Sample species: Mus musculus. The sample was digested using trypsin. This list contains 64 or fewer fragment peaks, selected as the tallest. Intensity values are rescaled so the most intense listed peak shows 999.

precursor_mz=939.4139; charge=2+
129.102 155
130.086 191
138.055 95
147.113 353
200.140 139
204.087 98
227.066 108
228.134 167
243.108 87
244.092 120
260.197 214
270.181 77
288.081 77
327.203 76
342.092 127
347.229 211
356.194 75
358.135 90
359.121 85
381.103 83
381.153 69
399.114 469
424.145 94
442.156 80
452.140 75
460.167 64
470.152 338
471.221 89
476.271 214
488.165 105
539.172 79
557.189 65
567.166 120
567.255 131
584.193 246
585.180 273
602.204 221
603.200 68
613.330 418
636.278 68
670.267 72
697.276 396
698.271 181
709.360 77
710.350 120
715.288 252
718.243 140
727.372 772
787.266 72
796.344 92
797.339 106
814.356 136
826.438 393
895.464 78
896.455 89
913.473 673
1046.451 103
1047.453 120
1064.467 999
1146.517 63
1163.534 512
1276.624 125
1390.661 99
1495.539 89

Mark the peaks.
1064.47 y9, 727.37 y6, 913.47 y8, 1163.53 y10, 399.11 b4-H2O, 613.33 y5, 697.28 b7-H2O, 826.44 y7, 147.11 y1, 470.15 b5-H2O, 585.18 b6-NH3, 715.29 b7, 584.19 b6-H2O, 602.20 b6, 476.27 y4, 260.20 y2, 347.23 y3, 130.09 y1-NH3, 228.13 NI internal, 129.10 y1-H2O, 200.14 NI-CO internal, 814.36 b8, 342.09 b3-H2O, 1276.62 y11, 710.35 y6-NH3, 244.09 DGA internal, 1047.45 y9-H2O M+1, 227.07 b2-H2O, 488.17 b5, 1046.45 y9-H2O, 1390.66 y12, 796.34 b8-H2O, 358.14 DGAN internal, 243.11 GAN internal, 359.12 DDGA internal, 895.46 y8-H2O, 288.08 DDG internal, 709.36 y6-H2O, 327.20 NIV internal, 356.19 GANI internal, 381.15 NHE internal, 460.17 a5, 1146.52 y10-NH3

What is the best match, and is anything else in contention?
EDDGANIVC(+47.98)SVNHESLK [fairly confident, 90%]

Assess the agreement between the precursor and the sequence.
Compared with the calculated m/z (939.4127), the error amounts to +1.3 ppm.

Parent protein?
Cell adhesion molecule 3 (Cadm3, Q99N28), residues 199 to 215.

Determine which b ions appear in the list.
b5, b6, b7 and b8.